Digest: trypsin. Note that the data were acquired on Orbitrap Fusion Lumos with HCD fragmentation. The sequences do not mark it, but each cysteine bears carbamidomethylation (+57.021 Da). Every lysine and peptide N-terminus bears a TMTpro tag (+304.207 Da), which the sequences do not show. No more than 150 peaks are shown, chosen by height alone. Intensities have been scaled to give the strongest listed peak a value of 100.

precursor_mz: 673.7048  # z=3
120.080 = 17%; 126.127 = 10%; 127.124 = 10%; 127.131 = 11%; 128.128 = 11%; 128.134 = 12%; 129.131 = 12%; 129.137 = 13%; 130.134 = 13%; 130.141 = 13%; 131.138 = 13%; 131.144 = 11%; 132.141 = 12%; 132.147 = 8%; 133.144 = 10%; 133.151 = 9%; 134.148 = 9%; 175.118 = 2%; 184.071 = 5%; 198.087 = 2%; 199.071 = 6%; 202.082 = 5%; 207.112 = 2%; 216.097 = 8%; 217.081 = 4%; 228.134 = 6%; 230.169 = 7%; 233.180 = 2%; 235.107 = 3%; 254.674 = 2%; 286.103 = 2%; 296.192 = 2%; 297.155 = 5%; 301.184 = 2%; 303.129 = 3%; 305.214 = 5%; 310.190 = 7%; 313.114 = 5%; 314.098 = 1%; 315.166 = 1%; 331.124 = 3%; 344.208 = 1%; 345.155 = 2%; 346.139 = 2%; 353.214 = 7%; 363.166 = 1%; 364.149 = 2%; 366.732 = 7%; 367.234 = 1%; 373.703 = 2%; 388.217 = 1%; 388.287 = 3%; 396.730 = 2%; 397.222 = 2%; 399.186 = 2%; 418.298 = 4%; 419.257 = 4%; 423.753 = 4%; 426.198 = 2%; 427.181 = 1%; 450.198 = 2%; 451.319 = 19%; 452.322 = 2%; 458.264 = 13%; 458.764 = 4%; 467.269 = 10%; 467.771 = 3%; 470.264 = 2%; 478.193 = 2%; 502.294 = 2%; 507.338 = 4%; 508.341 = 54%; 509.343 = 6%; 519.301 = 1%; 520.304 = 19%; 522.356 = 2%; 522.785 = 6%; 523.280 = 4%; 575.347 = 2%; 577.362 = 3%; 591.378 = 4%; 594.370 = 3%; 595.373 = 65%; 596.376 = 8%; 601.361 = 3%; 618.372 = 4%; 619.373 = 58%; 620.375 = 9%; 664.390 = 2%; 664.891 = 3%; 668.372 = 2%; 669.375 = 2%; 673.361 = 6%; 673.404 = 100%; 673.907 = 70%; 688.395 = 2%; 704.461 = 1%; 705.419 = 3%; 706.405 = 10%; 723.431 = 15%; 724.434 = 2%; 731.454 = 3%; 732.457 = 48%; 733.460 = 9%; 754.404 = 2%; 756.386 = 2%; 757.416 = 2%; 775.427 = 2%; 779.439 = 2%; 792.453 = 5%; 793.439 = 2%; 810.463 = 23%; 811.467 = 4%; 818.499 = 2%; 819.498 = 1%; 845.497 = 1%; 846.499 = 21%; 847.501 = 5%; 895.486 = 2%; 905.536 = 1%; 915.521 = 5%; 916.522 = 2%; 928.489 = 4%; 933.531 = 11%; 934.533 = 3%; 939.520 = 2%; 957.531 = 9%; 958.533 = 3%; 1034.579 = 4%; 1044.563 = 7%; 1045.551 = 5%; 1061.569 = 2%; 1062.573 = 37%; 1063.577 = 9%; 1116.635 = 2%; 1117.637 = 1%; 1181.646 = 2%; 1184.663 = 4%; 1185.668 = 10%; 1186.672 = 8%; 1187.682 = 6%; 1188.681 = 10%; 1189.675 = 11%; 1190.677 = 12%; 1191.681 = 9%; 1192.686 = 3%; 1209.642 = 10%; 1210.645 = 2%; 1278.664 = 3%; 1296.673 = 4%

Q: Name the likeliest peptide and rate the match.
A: NTVINSEFSQSGK
Estimated confidence: secure

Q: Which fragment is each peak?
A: y(1) at 451.319, y(2) at 508.341, y(2)++ at 254.674, y(3) at 595.373, y(4) at 723.431, y(5) at 810.463, y(6) at 957.531, b(1) at 419.257, b(2) at 520.304, b(3) at 619.373, b(4) at 732.457, b(5) at 846.499, b(6) at 933.531, b(7) at 1062.573, b(8) at 1209.642, b(9) at 1296.673, y(3)-H2O at 577.362, y(4)-H2O at 705.419, y(4)-NH3 at 706.405, y(4)-H2O++ at 353.214, y(5)-H2O at 792.453, y(5)-NH3 at 793.439, y(5)-H2O++ at 396.730, y(5)-NH3++ at 397.222, y(6)-H2O at 939.520, y(6)-H2O++ at 470.264, b(2)-H2O at 502.294, b(3)-H2O at 601.361, b(6)-H2O at 915.521, b(7)-H2O at 1044.563, b(7)-NH3 at 1045.551, b(9)-H2O at 1278.664, a(3) at 591.378, a(4) at 704.461, a(5) at 818.499, a(6) at 905.536, a(7) at 1034.579, a(8) at 1181.646, internal NS-H2O at 184.071, internal SQ-H2O at 198.087, internal SE-H2O at 199.071, internal NS at 202.082, internal FS-CO at 207.112, internal SQ at 216.097, internal SE at 217.081, internal IN at 228.134, internal FS at 235.107, internal INS-H2O at 297.155, internal SQS at 303.129, internal NSE-H2O at 313.114, internal INS at 315.166, internal NSE at 331.124, internal FSQ-H2O at 345.155, internal SEF-H2O at 346.139, internal FSQ at 363.166, internal SEF at 364.149, internal FSQS at 450.198, internal NSEF at 478.193, immonium F at 120.080, intact tag at 305.214, reporter at 126.127, reporter at 127.124, reporter at 127.131, reporter at 128.128, reporter at 128.134, reporter at 129.131, reporter at 129.137, reporter at 130.134, reporter at 130.141, reporter at 131.138, reporter at 131.144, reporter at 132.141, reporter at 132.147, reporter at 133.144, reporter at 133.151, reporter at 134.148, y(1) isotope at 452.322, y(2) isotope at 509.343, y(3) isotope at 596.376, b(3) isotope at 620.375, y(4) isotope at 724.434, b(4) isotope at 733.460, y(5) isotope at 811.467, a(5) isotope at 819.498, b(5) isotope at 847.501, b(6)-H2O isotope at 916.522, b(6) isotope at 934.533, y(6) isotope at 958.533, b(7) isotope at 1063.577, b(8) isotope at 1210.645

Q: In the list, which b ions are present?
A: b1, b2, b3, b4, b5, b6, b7, b8 and b9.